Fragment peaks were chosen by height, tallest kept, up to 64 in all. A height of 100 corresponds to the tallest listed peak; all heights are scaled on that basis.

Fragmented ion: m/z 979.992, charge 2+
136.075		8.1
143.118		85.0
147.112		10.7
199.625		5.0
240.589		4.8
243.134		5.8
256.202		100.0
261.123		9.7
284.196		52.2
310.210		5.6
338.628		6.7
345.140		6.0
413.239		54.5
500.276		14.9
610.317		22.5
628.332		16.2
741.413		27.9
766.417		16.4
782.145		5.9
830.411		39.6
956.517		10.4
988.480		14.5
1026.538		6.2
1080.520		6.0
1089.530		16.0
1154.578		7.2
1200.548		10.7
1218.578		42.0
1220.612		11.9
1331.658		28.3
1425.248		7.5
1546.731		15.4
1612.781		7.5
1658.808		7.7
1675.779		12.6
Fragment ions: y1 +K at 147.112; y6 at 830.411; y8 +GT at 988.480; y9 +T at 1089.530; y10 +E at 1218.578; y11 +I at 1331.658; y13 +SQ at 1546.731; y14 +E at 1675.779; b2 +[Carbamidomethyl]-IL at 284.196; b3 +E at 413.239; b4 +S at 500.276; b5 +Q at 628.332; b6 +I at 741.413; y6-CH4SO at 766.417; y10-CH4SO at 1154.578; y10-H2O at 1200.548; b5-H2O at 610.317; a1 at 143.118; a2 at 256.202; int(LE) at 243.134; int(PY) at 261.123; int(ESQ) at 345.140; imm(Y) at 136.075
Call: [Carbamidomethyl]-ILESQIETGTPYM[Oxidation]LYK (75%)

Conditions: Species: Flavobacterium johnsoniae. Recorded for this sample: strain: CJ1827 (streptomycin-resistant derivative of ATCC 17061); material: cell lysate; medium: Casitone Yeast Extract (CYE); extract: anti-GFP co-immunoprecipitation after DSSO cross-linking. Enzyme: trypsin. The instrument used was Q Exactive Plus. Processing: isotope clusters collapsed and converted to charge 1; other peaks left as measured.